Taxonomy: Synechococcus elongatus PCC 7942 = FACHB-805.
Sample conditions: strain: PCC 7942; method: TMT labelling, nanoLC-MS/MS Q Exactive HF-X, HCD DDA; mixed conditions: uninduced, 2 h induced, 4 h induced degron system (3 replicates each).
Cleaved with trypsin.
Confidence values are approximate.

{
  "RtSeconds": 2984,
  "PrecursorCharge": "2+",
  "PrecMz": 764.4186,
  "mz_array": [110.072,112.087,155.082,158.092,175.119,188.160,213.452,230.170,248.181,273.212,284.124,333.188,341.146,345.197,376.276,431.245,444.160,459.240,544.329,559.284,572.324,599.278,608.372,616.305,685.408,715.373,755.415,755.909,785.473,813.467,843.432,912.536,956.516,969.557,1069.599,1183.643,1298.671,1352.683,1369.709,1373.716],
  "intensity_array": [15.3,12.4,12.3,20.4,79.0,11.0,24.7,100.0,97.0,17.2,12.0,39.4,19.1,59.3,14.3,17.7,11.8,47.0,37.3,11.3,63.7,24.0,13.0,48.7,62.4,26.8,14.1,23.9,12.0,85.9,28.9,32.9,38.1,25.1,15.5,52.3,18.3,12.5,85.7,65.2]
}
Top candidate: [+229.1629]-DNLLQVGPESAR 99%
Formula: C62[13C]4H111N18[15N]O22; Bond coverage: 9 of 11; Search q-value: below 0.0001; Residues whose order the peaks leave open: P8-E9, S10-A11
Fragment annotation: 112.087 immonium R-NH3, 155.082 int. GP, 158.092 y1-NH3, 175.119 y1, 230.170 tag ion, 284.124 int. GPE, 333.188 y3, 345.197 b1, 431.245 a2, 459.240 b2, 544.329 a3, 559.284 y5, 572.324 b3, 599.278 y6-NH3, 616.305 y6, 685.408 b4, 715.373 y7, 755.415 prec-H2O^2+, 755.909 prec-NH3^2+, 785.473 a5, 813.467 b5, 843.432 y8, 912.536 b6, 956.516 y9, 969.557 b7, 1069.599 y10, 1183.643 y11